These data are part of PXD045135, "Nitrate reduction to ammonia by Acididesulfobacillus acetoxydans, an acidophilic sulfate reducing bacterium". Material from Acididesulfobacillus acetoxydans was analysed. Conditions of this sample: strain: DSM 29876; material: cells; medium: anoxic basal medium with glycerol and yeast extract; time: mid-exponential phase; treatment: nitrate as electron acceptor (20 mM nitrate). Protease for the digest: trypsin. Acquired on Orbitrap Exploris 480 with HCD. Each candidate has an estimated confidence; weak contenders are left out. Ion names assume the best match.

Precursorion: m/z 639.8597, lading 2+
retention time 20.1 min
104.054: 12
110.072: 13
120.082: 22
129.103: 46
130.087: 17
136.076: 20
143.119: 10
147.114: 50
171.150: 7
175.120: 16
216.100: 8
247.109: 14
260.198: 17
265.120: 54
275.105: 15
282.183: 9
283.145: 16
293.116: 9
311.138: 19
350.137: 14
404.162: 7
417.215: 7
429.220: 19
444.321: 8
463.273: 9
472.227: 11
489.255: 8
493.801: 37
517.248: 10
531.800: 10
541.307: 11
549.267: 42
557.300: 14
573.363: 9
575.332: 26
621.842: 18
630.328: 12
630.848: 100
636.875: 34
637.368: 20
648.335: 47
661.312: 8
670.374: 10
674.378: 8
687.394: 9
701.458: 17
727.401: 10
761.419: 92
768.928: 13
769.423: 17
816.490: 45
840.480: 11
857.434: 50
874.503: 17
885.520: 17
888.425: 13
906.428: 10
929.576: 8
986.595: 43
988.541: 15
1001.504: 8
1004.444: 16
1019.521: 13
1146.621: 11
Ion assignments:
129.103	y1-H2O
130.087	y1-NH3
136.076	immonium Y
147.114	y1
260.198	y2
265.120	a2
275.105	b2-H2O
293.116	b2
350.137	b3
444.321	y4
493.801	y9++
573.363	y5
575.332	y10++
630.848	parent-H2O++
701.458	y6
816.490	y7
888.425	b8-H2O
906.428	b8
929.576	y8
986.595	y9
1001.504	b9-H2O
1019.521	b9
Leading candidate: EYGIDKEALLK (prob. 0.90)
Modified residues: none; Elemental formula: C58H95N13O19; Calculated monoisotopic mass: 1277.6867 Da; Explained intensity: 44%; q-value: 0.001; Taxon: Acididesulfobacillus acetoxydans; Observed mass: 1277.705 Da; Residues the ladder does not order: none